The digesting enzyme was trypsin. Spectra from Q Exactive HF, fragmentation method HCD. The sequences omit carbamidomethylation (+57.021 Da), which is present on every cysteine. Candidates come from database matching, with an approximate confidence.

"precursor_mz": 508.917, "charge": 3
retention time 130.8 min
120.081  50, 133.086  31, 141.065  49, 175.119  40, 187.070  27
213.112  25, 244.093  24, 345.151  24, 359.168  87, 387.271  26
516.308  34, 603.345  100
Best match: GEGMTFADISEVIR (confidence 0.90)
PTMs: none; Elemental formula: C65H105N17O23S; Calculated mass: 1523.7290 Da; Share of listed intensity explained: 58%; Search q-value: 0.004; Observed mass: 1523.729 Da; Stretches of unproven order: G1-E2, M4-I9, V12-I13
Marked peaks:
y1	175.12
y3	387.27
y4	516.31
y5	603.35
b2	187.07
b3	244.09
imm F	120.08